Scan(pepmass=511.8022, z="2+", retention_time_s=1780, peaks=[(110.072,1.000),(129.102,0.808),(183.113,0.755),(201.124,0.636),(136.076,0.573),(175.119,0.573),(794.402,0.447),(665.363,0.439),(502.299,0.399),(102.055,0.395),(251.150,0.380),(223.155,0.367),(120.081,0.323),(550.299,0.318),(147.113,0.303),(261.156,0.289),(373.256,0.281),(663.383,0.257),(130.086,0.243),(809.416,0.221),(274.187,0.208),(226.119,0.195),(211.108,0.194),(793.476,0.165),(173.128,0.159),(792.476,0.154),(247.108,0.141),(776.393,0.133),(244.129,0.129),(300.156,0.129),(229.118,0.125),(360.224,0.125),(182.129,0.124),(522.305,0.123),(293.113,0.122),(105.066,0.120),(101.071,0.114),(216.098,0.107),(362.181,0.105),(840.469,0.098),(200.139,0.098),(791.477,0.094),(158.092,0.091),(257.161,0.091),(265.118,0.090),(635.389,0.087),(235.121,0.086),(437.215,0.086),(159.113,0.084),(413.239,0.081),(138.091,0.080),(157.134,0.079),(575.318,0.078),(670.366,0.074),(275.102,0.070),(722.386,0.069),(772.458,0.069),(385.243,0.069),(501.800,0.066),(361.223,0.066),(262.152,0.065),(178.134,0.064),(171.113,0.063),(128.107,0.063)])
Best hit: HLEGLIVNK
Chance of being right: 0.99
Modifications: none | Elemental formula: C46H79N13O13 | Monoisotopic mass: 1021.5920 Da | Error: -2.1 ppm | Share of listed intensity explained: 39% | Backbone bonds with an ion: 6 of 8 | Source protein: transketolase (Tkt, Q9VHN7) | Location: 274-282 | Taxon: Drosophila melanogaster | Measured neutral mass: 1021.590 Da | Order not shown by the fragments: H1-L2, E3-G4
Fragment assignments:
102.055 immonium E
110.072 immonium H
129.102 y1-H2O
130.086 y1-NH3
147.113 y1
223.155 a2
244.129 y2-NH3
251.150 b2
261.156 y2
300.156 internal LEG
360.224 y3
362.181 b3-H2O
413.239 internal LEGL
437.215 b4
522.305 a5
550.299 b5
635.389 a6
663.383 b6
772.458 y7
Another precursor seems to contribute: EVEYEVVR, 2+, precursor 511.76. Ions: y1 175.119, b2 229.118, y2 274.187, y3 373.256, y4 502.299, y5 665.363, y6 794.402

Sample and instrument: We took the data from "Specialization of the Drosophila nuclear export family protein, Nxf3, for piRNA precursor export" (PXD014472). Sample: Drosophila melanogaster. The sample: strain: w1118; material: ovary; genotype: wild type (control); time: 3-5 days old; treatment: Nxf3 immunoprecipitation; extract: anti-Nxf3 immunoprecipitate, on-bead trypsin digest. The proteins were cleaved with trypsin. Acquisition details: instrument Q Exactive HF, fragmentation HCD.